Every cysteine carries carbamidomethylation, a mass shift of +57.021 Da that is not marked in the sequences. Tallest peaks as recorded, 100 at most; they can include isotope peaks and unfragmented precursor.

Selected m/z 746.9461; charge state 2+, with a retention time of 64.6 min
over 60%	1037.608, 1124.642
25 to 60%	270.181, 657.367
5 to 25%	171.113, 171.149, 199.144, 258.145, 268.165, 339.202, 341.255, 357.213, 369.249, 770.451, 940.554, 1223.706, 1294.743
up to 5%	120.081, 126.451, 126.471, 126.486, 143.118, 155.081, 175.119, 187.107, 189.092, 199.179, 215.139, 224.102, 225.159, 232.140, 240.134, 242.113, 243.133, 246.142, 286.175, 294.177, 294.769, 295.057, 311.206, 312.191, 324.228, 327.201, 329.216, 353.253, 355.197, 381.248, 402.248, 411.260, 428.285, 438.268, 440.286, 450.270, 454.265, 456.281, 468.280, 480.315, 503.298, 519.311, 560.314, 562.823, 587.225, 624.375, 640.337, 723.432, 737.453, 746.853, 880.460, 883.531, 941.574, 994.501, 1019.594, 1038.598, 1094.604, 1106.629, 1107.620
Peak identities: 143.118 -> internal-VA-28, 155.081 -> internal-PG, 171.113 -> internal-VA, 171.149 -> a2, 175.119 -> y1, 187.107 -> internal-VS, 199.144 -> b2, 224.102 -> internal-SPG-18, 232.140 -> y2, 240.134 -> internal-AVS-18, 242.113 -> internal-SPG, 258.145 -> internal-AVS, 268.165 -> internal-PGL, 270.181 -> b3, 324.228 -> internal-LIP, 341.255 -> a4, 355.197 -> internal-AVSP, 357.213 -> internal-VAVS, 369.249 -> b4, 381.248 -> internal-PGLI, 402.248 -> y4, 428.285 -> a5, 438.268 -> b5-18, 456.281 -> b5, 503.298 -> y5, 519.311 -> y11^2, 560.314 -> y6, 562.823 -> y12^2, 640.337 -> y7-17, 657.367 -> y7, 723.432 -> b8, 770.451 -> y8, 883.531 -> y9, 940.554 -> y10, 1019.594 -> y11-18, 1037.608 -> y11, 1106.629 -> y12-18, 1124.642 -> y12, 1223.706 -> y13, 1294.743 -> y14
Interpretation: VVAVSPGLIPGTGIGR 99%
Mods: none; Monoisotopic mass: 1491.8773 Da; Precursor mass error: +0.2 ppm; Bond coverage: 13 of 15; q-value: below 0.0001; Protein: Uncharacterized protein (SMACR_03255, A0A8S9A0D6); Location: 219-234; Species: Sordaria macrospora; Observed mass: 1491.878 Da; Residues the ladder does not order: G13-I14

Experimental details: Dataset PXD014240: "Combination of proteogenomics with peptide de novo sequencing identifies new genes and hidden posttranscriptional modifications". This sample is of Sordaria macrospora origin. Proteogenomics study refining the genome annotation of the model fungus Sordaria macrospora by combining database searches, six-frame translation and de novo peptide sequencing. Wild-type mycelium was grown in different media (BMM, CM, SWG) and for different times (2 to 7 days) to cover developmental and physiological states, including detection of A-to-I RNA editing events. The peptides result from digestion with trypsin.